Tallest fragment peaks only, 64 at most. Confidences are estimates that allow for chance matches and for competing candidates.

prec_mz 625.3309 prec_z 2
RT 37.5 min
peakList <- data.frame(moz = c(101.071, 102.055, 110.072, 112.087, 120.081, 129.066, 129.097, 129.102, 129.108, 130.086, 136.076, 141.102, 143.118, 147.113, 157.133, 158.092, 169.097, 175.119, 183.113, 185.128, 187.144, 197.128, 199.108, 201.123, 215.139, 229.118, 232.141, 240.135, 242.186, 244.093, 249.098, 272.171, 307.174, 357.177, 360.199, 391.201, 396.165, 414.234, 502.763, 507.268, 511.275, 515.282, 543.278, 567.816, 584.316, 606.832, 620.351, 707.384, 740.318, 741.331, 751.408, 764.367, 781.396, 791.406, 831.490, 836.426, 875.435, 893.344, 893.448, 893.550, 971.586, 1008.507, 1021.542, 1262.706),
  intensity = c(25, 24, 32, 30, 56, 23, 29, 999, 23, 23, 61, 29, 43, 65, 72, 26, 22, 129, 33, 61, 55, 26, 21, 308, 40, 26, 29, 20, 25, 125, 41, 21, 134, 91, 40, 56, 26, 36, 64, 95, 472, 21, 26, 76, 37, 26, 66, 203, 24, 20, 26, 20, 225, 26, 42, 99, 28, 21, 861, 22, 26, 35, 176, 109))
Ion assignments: 175.119 y1+ | 232.141 y2+ | 360.199 y3+ | 507.268 y4+ | 620.351 y5+ | 707.384 y6+ | 836.426 y7+ | 893.448 y8+ | 1021.542 y9+ | 511.275 y9++ | 567.816 y10++ | 229.118 b2+ | 414.234 b4+ | 543.278 b5+ | 158.092 y1-NH3+ | 875.435 y8-H2O+ | 502.763 y9-NH3++ | 201.123 a2+ | 515.282 a5+ | 242.186 int(IK) | 101.071 imm(Q) | 102.055 imm(E) | 112.087 imm(R-NH3) | 120.081 imm(F)
Sequence: DIKGESLFQGR - very high, 99%
Modified residues: none; Formula: C54H88N16O18; Calculated mass: 1248.6463 Da; Precursor error: +0.8 ppm; Neutral mass: 1248.647 Da

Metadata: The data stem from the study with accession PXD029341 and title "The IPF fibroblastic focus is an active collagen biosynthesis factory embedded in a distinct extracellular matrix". The origin of the sample is Homo sapiens. The sample: material: lung tissue, laser capture microdissected; clinical group: non-fibrotic control. The digest was prepared with trypsin. Instrument and fragmentation method: Q Exactive HF, HCD.